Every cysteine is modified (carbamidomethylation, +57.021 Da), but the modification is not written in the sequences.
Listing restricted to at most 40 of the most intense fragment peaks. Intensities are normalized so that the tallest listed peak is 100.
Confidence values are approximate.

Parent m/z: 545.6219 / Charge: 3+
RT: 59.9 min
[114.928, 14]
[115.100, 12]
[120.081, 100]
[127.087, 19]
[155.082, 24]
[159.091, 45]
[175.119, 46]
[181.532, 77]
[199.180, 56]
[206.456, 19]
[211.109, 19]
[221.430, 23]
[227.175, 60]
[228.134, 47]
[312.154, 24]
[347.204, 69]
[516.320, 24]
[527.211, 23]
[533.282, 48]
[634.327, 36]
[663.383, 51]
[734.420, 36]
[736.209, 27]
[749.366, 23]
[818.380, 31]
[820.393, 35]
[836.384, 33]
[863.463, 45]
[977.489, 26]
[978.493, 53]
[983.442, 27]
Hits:
* ILVQPTFSDTWATR [99%]
Modified residues: none; Calculated monoisotopic mass: 1633.8464 Da; From protein: Kinesin family member 13B (Kif13b, A0A286YCV9); Precursor neutral mass: 1633.844 Da; Order not fixed by the main ion series: V3-T6, A12-T13
Assignments: immonium F = 120.081 | immonium W = 159.091 | y1 = 175.119 | a2 = 199.180 | b2 = 227.175 | int VQ = 228.134 | y3 = 347.204 | y4 = 533.282 | y5 = 634.327 | y6 = 749.366 | y7-H2O = 818.380 | y7 = 836.384 | y8 = 983.442

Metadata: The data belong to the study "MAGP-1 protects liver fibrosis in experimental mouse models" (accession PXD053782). Sample source (organism): Mus musculus. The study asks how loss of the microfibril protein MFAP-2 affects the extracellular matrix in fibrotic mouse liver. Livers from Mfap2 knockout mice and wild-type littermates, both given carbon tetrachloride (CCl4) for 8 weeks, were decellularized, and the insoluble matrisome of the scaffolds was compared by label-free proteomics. Liver decellularized with NaCl then SDS and acetone wash; reduced, alkylated, PNGase F deglycosylated, digested with Lys-C and trypsin, C18 desalted; nanoLC on C18 column, Orbitrap Eclipse with FAIMS, label-free DDA with HCD. The sample: material: liver extracellular matrix scaffold; genotype: wild type (Mfap2+/+ littermate); treatment: carbon tetrachloride (CCl4) injection; time: 8 weeks of CCl4; extract: decellularized insoluble matrix, in-solution digest. Protein digestion was performed with trypsin. MS2 fragmentation method: HCD.